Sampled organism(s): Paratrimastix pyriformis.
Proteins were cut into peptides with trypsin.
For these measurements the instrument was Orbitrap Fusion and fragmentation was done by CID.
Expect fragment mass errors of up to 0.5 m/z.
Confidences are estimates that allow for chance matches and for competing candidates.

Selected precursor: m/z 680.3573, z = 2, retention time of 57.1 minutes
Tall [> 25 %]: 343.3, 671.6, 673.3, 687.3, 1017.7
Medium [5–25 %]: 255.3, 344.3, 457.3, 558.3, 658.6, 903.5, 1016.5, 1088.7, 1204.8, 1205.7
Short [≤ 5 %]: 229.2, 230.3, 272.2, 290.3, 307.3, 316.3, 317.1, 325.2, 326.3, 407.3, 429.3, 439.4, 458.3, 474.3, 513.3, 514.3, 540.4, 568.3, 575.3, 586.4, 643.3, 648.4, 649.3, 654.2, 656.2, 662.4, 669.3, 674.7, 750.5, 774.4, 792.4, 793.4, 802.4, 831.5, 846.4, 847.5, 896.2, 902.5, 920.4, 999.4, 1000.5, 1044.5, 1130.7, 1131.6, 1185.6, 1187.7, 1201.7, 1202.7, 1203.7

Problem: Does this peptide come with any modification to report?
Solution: Yes (a TMT 6/10/11-plex tag on the N-terminus).

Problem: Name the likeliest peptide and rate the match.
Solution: (tmt)-LDSAGGTAADPR
Probability correct: 90%

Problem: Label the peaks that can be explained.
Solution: 272.2 -> y_2, 687.3 -> y_7, 1017.7 -> y_11, 343.3 -> b_1, 673.3 -> b_5, 831.5 -> b_7, 1088.7 -> b_10, 1185.6 -> b_11, 255.3 -> y_2-NH3, 1000.5 -> y_11-NH3, 671.6 -> prec-H2O(2+)

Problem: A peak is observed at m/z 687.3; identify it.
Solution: That's y_7 at m/z 687.3, in other words the last 7 residues (GTAADPR), charge 1+.

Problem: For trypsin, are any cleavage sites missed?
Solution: Missed sites: 0.

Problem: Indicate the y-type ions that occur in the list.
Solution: y2, y7 and y11.

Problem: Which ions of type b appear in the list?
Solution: b1, b5, b7, b10 and b11.